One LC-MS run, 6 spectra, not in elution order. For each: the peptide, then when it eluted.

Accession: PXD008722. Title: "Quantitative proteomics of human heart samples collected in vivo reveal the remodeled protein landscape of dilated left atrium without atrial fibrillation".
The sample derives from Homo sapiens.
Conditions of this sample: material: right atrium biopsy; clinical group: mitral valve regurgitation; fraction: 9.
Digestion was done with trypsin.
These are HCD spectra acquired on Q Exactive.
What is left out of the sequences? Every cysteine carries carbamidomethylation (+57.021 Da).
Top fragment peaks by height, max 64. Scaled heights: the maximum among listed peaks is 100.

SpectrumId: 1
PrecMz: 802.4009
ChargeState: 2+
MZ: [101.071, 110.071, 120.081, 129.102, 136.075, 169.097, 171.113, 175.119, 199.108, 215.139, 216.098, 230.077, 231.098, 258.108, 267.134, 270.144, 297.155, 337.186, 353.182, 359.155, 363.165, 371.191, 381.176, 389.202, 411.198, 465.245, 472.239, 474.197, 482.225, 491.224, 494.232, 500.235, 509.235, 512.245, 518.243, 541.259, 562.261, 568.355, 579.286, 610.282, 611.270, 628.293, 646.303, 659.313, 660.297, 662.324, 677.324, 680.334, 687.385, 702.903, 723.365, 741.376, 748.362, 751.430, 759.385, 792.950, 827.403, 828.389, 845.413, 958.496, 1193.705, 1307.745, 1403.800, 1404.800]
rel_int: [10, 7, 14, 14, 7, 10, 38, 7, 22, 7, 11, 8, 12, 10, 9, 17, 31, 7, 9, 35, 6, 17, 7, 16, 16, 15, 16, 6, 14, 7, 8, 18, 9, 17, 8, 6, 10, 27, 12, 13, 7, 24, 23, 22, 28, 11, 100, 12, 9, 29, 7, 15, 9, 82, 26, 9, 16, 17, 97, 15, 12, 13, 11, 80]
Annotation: 267.134 y2 +TF, 381.176 y3 +N, 509.235 y4 +Q, 677.324 y6 +PA, 748.362 y7 +A, 845.413 y8 +P, 958.496 y9 +I, 389.202 b4, 518.243 b5 +E, 646.303 b6 +Q, 759.385 b7 +I, 363.165 y3-18, 491.224 y4-18, 562.261 y5-18, 659.313 y6-18, 660.297 y6-17, 827.403 y8-18, 828.389 y8-17, 270.144 b3-18, 371.191 b4-18, 500.235 b5-18, 628.293 b6-18, 741.376 b7-18, 169.097 PA internal, 215.139 IT internal, 216.098 NT internal, 231.098 TE internal, 258.108 EQ internal, 297.155 PAQ internal, 337.186 PAPA internal, 359.155 TEQ internal, 411.198 PAQN internal, 465.245 PAPAQ internal, 472.239 ITEQ internal, 512.245 PAQNT internal, 579.286 PAPAQN internal, 101.071 imm Q, 120.081 imm F
Proposed peptides: {"SSITEQIPAPAQNTF": 0.99}
RT: 49.7 min

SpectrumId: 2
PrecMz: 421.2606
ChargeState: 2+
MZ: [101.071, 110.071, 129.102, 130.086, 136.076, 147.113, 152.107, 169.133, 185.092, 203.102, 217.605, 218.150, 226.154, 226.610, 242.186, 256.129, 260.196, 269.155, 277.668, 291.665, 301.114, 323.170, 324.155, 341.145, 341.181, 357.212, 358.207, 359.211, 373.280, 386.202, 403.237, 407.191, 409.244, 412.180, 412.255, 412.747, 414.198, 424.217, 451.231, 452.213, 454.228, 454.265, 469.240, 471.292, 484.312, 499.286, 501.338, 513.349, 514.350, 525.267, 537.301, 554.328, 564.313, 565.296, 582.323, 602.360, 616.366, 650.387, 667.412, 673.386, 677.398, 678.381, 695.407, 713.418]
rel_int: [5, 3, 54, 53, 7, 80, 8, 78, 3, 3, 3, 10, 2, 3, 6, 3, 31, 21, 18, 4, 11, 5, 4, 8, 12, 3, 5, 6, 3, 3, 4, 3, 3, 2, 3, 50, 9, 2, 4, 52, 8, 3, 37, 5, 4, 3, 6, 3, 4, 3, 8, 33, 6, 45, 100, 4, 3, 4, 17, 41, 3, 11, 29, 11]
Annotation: 147.113 y1 +K, 260.196 y2 +I, 373.280 y3 +L, 501.338 y4 +Q, 616.366 y5 +D, 713.418 y6 +P, 357.212 y6^2, 226.154 b2 +KP, 341.181 b3 +D, 469.240 b4 +Q, 582.323 b5 +L, 291.665 b5^2, 695.407 b6 +I, 129.102 y1-18, 130.086 y1-17, 242.186 y2-18, 484.312 y4-17, 323.170 b3-18, 324.155 b3-17, 451.231 b4-18, 452.213 b4-17, 226.610 b4-17^2, 564.313 b5-18, 565.296 b5-17, 677.398 b6-18, 678.381 b6-17, 554.328 a5, 667.412 a6, 412.255 parent-18^2, 412.747 parent-17^2, 341.145 PDQ internal, 454.228 PDQL internal, 101.071 imm Q
Proposed peptides: {"KPDQLIK": 0.99}
RT: 14.2 min

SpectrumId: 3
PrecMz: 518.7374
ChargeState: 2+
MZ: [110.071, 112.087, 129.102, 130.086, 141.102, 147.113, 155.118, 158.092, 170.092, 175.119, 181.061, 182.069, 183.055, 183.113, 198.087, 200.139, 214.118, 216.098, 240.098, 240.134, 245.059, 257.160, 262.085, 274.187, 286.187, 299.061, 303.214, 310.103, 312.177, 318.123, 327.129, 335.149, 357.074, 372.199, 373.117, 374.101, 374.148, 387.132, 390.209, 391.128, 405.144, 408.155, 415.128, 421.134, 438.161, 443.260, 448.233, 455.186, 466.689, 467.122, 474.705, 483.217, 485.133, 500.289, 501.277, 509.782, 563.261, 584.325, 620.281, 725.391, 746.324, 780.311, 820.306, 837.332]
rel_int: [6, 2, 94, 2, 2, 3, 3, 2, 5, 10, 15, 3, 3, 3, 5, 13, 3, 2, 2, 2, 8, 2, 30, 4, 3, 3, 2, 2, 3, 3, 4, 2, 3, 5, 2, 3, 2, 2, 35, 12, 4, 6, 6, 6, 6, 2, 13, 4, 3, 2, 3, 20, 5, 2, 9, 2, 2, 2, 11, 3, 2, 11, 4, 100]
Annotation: 175.119 y1 +R, 335.149 y2 +C, 448.233 y3 +L, 563.261 y4 +D, 620.281 y5 +G, 780.311 y6 +C, 837.332 y7 +G, 483.217 y8^2 +K, 200.139 b2 +AK, 257.160 b3 +G, 158.092 y1-17, 318.123 y2-17, 820.306 y7-17, 474.705 y8-17^2, 183.113 b2-17, 240.134 b3-17, 112.087 imm R-17
Proposed peptides: {"AKGCGDLCR": 0.99}
RT: 6.5 min

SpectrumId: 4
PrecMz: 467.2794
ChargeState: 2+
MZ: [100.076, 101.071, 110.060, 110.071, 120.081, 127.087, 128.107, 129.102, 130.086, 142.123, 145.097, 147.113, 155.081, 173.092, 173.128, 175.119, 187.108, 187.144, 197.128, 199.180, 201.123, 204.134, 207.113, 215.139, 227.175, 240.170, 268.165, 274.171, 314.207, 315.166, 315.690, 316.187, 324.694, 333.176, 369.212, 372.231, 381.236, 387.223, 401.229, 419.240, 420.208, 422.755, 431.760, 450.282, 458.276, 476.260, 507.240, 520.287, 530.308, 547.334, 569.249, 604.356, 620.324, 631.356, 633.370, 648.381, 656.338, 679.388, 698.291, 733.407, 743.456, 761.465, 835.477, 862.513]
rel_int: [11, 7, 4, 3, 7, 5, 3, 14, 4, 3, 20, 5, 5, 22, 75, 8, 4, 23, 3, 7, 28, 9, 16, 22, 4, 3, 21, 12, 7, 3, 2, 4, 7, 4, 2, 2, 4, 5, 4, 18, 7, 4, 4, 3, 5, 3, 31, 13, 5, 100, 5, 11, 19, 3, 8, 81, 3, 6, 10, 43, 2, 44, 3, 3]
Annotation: 147.113 y1 +K, 450.282 y3 +FR, 547.334 y4 +P, 274.171 y4^2, 648.381 y5 +T, 324.694 y5^2, 761.465 y6 +I, 381.236 y6^2, 862.513 y7 +T, 431.760 y7^2, 173.092 b2 +AT, 387.223 b4 +IT, 129.102 y1-18, 130.086 y1-17, 530.308 y4-17, 315.690 y5-18^2, 743.456 y6-18, 372.231 y6-18^2, 422.755 y7-18^2, 155.081 b2-18, 268.165 b3-18, 369.212 b4-18, 145.097 a2, 458.276 parent-18^2, 187.144 TI-28 internal, 197.128 TI-18 internal, 215.139 TI internal, 316.187 TIT internal, 401.229 PFR internal, 120.081 imm F
Proposed peptides: {"ATITPFRK": 0.99}
RT: 18.8 min

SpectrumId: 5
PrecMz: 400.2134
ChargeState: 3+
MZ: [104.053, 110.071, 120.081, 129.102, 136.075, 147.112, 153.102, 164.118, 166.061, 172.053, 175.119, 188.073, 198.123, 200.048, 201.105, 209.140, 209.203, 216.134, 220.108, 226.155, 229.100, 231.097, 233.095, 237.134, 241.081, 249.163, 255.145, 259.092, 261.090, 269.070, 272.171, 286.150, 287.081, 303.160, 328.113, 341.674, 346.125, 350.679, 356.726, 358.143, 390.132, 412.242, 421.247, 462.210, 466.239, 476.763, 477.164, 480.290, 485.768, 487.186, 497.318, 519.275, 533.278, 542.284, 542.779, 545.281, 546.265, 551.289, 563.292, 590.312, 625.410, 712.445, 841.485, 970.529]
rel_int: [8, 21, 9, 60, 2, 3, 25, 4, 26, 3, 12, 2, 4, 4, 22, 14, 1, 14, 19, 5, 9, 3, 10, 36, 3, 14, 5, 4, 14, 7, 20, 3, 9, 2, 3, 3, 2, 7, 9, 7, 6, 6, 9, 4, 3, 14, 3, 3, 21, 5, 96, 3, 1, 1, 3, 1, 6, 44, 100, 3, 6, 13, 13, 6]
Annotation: 175.119 y1 +R, 272.171 y2 +P, 497.318 y4 +PK, 249.163 y4^2, 625.410 y5 +K, 712.445 y6 +S, 356.726 y6^2, 841.485 y7 +E, 421.247 y7^2, 970.529 y8 +E, 485.768 y8^2, 551.289 y9^2 +M, 229.100 b2 +PM, 358.143 b3 +E, 487.186 b4 +E, 255.145 y2-17, 480.290 y4-17, 412.242 y7-18^2, 476.763 y8-18^2, 542.284 y9-18^2, 542.779 y9-17^2, 201.105 a2, 198.123 SK-18 internal, 216.134 SK internal, 226.155 KP internal, 231.097 EE-28 internal, 233.095 ME-28 internal, 241.081 EE-18 internal, 259.092 EE internal, 261.090 ME internal, 328.113 EES-18 internal, 346.125 EES internal, 390.132 MEE internal, 477.164 MEES internal, 104.053 imm M
Proposed peptides: {"PMEESKPKPR": 0.99}
RT: 5.9 min

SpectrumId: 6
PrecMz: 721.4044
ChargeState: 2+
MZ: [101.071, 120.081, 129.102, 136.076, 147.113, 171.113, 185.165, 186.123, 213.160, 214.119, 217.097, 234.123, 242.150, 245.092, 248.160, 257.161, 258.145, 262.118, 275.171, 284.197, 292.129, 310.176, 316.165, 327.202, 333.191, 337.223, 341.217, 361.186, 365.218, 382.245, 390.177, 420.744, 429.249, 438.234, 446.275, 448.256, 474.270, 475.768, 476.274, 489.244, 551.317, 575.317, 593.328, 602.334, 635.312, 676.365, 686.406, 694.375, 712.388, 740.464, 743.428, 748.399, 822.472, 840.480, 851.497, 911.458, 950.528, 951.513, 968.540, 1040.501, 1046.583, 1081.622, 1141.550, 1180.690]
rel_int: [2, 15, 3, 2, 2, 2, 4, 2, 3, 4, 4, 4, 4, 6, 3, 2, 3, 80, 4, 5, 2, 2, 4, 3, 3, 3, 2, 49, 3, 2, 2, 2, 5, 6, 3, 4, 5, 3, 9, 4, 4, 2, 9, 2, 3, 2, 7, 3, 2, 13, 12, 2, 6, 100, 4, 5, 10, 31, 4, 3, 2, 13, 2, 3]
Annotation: 147.113 y1 +K, 248.160 y2 +T, 476.274 y3 +K[Succinyl], 686.406 y5 +PI, 743.428 y6 +G, 840.480 y7 +P, 420.744 y7^2, 968.540 y8 +Q, 1081.622 y9 +I, 1180.690 y10 +V, 262.118 b2 +FN, 361.186 b3 +V, 474.270 b4 +I, 602.334 b5 +Q, 129.102 y1-18, 822.472 y7-18, 950.528 y8-18, 951.513 y8-17, 475.768 y8-18^2, 245.092 b2-17, 234.123 a2, 333.191 a3, 446.275 a4, 185.165 VI-28 internal, 186.123 NV-28 internal, 213.160 VI internal, 214.119 NV internal, 242.150 IQ internal, 327.202 NVI internal, 341.217 VIQ internal, 365.218 PGPI internal, 593.328 PGPIK[Succinyl] internal, 694.375 PGPIK[Succinyl]T internal, 101.071 imm Q, 120.081 imm F
Proposed peptides: {"FNVIQPGPIK[Succinyl]TK": 0.90}
RT: 40.1 min